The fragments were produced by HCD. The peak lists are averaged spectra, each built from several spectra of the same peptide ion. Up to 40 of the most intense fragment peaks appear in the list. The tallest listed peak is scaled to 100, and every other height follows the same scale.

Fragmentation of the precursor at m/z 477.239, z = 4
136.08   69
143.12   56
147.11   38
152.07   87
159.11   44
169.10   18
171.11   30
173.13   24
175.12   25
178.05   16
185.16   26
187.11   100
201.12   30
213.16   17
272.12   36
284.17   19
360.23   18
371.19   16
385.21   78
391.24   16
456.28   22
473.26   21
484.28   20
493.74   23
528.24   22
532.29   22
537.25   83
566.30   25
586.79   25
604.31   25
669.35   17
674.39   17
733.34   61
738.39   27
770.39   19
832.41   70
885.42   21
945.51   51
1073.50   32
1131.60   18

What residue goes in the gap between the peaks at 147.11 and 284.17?
Here the gap is 137.06, a match for histidine (H) with its residue mass of 137.06.

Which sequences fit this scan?
1) L[+15.9949]GVDVYAVSTDTHFTHK (0.99)

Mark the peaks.
ion	m/z
y1+	147.11
y2+	284.17
y4+	532.29
y5+	669.35
y6+	770.39
y7+	885.42
y8++	493.74
y9+	1073.50
y9++	537.25
y10++	586.79
b2+	187.11
b2-H2O+	169.10
a2+	159.11
internal AV-CO	143.12
internal AV	171.11
internal GVD	272.12
internal GVDV	371.19
Imm-Y	136.08

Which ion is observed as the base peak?
The peak at m/z 187.11 is b2+: the first 2 residues (LG), charge 1+.